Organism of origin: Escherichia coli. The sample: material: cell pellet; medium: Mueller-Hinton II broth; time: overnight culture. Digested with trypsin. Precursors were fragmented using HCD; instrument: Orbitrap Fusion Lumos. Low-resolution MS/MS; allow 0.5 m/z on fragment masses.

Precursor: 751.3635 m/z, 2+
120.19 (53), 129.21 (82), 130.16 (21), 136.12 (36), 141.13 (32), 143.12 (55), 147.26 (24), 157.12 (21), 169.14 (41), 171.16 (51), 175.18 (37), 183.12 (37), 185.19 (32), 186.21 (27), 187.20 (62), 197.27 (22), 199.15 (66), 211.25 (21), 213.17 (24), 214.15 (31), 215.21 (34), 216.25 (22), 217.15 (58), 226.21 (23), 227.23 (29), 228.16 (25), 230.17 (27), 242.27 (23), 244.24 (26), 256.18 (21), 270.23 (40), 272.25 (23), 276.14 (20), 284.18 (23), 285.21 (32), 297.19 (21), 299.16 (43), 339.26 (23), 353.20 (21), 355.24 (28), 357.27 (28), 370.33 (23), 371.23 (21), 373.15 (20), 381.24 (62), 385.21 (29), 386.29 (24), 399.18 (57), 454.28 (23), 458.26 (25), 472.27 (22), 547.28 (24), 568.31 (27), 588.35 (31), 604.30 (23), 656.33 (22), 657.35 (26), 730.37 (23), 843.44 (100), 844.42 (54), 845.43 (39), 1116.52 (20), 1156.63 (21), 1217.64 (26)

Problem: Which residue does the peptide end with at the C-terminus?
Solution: K = lysine.

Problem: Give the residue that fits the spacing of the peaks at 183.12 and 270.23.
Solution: Subtraction gives 87.11, which matches the residue mass of serine (S) (87.03).

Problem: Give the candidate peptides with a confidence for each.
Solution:
1. (pyro)-QASEFIPAQGVDEK 99%

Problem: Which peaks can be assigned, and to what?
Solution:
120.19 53 immonium F
129.21 82 y1-H2O
130.16 21 ?
136.12 36 ?
141.13 32 ?
143.12 55 ?
147.26 24 y1
157.12 21 ?
169.14 41 ?
171.16 51 ?
175.18 37 ?
183.12 37 b2
185.19 32 ?
186.21 27 ?
187.20 62 ?
197.27 22 ?
199.15 66 ?
211.25 21 ?
213.17 24 ?
214.15 31 ?
215.21 34 ?
216.25 22 ?
217.15 58 ?
226.21 23 ?
227.23 29 ?
228.16 25 ?
230.17 27 ?
242.27 23 a3
244.24 26 ?
256.18 21 ?
270.23 40 b3
272.25 23 ?
276.14 20 y2
284.18 23 ?
285.21 32 ?
297.19 21 ?
299.16 43 ?
339.26 23 ?
353.20 21 ?
355.24 28 ?
357.27 28 ?
370.33 23 ?
371.23 21 ?
373.15 20 y3-H2O
381.24 62 b4-H2O
385.21 29 ?
386.29 24 ?
399.18 57 b4
454.28 23 ?
458.26 25 ?
472.27 22 y4-H2O
547.28 24 y5
568.31 27 ?
588.35 31 ?
604.30 23 ?
656.33 22 ?
657.35 26 y6-H2O
730.37 23 ?
843.44 100 y8
844.42 54 y8 isotope
845.43 39 ?
1116.52 20 ?
1156.63 21 ?
1217.64 26 ?

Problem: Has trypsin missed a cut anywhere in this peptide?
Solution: The peptide contains none.

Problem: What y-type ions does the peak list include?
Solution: y1, y2, y5 and y8.

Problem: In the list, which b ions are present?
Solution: b2, b3 and b4.

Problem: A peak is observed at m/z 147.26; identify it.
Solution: Assignment for m/z 147.26: y1, i.e. the last residue (K), charge 1+.